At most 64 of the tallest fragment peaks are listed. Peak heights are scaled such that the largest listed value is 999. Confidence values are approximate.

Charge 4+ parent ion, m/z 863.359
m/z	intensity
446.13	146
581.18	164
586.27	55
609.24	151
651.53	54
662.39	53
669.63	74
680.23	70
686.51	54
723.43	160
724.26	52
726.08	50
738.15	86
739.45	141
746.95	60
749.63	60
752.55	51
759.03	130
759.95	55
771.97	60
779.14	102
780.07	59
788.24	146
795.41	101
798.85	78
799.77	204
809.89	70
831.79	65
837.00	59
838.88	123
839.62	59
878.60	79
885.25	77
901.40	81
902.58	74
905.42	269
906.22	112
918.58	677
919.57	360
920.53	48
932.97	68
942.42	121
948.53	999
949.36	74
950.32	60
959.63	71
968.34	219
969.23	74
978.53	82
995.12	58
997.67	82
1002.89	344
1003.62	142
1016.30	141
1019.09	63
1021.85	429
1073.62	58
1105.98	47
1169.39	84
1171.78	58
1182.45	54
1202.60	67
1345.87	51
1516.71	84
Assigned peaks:
651.53  y10++
788.24  y13++ +ESG
838.88  y14++ +T
918.58  y15++ +C[Carbamidomethyl]
968.34  y16++ +V
905.42  y23+++
948.53  y24+++ +E
1021.85  y26+++ +GY
446.13  b4+
609.24  b5+ +Y
738.15  b6+ +E
901.40  b7+ +Y
1516.71  b13+
759.03  b13++
1016.30  b26+++
581.18  a5+
723.43  b12++ or y12++
779.14  y20+++ or y13-H2O++
799.77  b14-H2O++ or b14-NH3++
942.42  y8-NH3+ or y24-H2O+++
1003.62  y17++ or b17++
Peptide matches: {"C[Carbamidomethyl]N[Ammonia-loss]MGYEYSERGDAVC[Carbamidomethyl]TESGWRPLPSC[Carbamidomethyl]EEK": "70%", "anything else": "30%"}

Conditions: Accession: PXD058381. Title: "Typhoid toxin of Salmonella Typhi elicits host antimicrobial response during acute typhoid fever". Source species: Homo sapiens. Proteins were digested with trypsin. Run on LTQ Orbitrap Elite, fragmented with CID. Fragment m/z values are accurate only to about 0.5.